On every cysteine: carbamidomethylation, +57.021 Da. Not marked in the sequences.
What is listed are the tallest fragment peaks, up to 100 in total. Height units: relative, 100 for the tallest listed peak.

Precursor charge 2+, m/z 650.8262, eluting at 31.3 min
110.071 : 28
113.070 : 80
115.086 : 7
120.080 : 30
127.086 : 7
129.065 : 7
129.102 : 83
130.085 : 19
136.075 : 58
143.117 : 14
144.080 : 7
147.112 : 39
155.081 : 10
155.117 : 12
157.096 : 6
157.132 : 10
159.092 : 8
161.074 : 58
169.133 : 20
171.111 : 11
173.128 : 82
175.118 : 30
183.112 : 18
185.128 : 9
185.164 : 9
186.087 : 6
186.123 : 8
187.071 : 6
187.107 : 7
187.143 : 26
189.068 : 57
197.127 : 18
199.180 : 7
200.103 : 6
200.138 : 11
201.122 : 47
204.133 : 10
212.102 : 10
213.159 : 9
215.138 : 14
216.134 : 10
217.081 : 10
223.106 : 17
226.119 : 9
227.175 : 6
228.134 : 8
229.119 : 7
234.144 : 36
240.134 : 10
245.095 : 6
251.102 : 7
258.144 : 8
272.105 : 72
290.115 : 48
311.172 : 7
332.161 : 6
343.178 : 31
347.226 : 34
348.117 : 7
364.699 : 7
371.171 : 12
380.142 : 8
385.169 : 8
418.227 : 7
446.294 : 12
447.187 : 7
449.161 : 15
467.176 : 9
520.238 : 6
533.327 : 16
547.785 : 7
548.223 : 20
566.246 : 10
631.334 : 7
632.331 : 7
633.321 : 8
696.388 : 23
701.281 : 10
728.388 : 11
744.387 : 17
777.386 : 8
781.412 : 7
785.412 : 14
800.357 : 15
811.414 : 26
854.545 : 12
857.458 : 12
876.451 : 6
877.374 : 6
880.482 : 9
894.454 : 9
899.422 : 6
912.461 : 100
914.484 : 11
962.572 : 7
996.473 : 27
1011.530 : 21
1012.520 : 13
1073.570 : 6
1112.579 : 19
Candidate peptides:
* GMTVTDYSVLSK | 0.99
Formula: C56H93N13O20S
Mass error: -0.2 ppm
Intensity explained: 43%
Precursor neutral mass: 1299.638 Da
Stretches of unproven order: G1-M2
Interpreted peaks: 147.112 [y1]; 234.144 [y2]; 347.226 [y3]; 446.294 [y4]; 533.327 [y5]; 696.388 [y6]; 811.414 [y7]; 912.461 [y8]; 1011.530 [y9]; 1112.579 [y10]; 189.068 [b2]; 290.115 [b3]; 129.102 [y1-H2O]; 130.085 [y1-NH3]; 216.134 [y2-H2O]; 894.454 [y8-H2O]; 547.785 [y10-H2O++]; 272.105 [b3-H2O]; 371.171 [b4-H2O]; 161.074 [a2]; 332.161 [internal MTV]; 380.142 [internal TDY]; 467.176 [internal TDYS]; 136.075 [Imm-Y]

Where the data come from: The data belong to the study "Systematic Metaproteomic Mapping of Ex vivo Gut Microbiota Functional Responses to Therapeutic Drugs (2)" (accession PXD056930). The sample: organism: human gut metagenome; material: feces (ex vivo cultured gut microbiota). Protein cleavage by trypsin. Mass spectrometer Orbitrap Exploris 480, fragmentation HCD.